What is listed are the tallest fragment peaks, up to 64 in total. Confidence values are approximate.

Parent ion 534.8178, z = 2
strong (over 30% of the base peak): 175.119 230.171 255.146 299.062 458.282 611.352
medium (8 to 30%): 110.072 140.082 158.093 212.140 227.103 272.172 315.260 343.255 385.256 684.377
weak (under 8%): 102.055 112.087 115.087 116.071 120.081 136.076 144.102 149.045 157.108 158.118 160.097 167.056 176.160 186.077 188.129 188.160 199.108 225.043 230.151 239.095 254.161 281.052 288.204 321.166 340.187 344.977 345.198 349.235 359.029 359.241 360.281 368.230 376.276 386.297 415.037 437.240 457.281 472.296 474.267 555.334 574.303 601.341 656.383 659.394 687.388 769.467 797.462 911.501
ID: (tmt)-LDPELPR (prob. 98%)
PTMs: a TMT 6/10/11-plex tag on the N-terminus
Chemical formula: C45[13C]4H82N11[15N]O14
Calculated monoisotopic mass: 1067.6178 Da
Mass error: +3.0 ppm
Backbone bonds with an ion: 6 of 6
Protein's organism: Mus musculus
Precursor neutral mass: 1067.621 Da
Residues the ladder does not order: none
Fragment ions:
y1+ 175.119
y2+ 272.172
y3+ 385.256
y5+ 611.352
b1+ 343.255
b2+ 458.282
b3+ 555.334
b4+ 684.377
b5+ 797.462
y1-H2O+ 157.108
y1-NH3+ 158.093
y2-H2O+ 254.161
y2-NH3+ 255.146
y3-NH3+ 368.230
a1+ 315.260
a4+ 656.383
a5+ 769.467
PE-CO internal 199.108
PE internal 227.103
PEL internal 340.187
PELP internal 437.240
E immonium 102.055
R-NH3 immonium 112.087
intact tag 230.171

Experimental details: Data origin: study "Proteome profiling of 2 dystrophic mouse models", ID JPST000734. The sample analysed here came from Mus musculus. Experimental condition: strain: C57BL/6 background; material: tibialis anterior muscle; health: mixed: healthy and Duchenne muscular dystrophy models; time: 16 weeks of age; multiplexed genotypes: wild type, mdx, mdx52 (3 mice each); fraction: IEF fraction 33. The proteins had been digested by trypsin. Acquisition details: instrument Q Exactive, fragmentation HCD.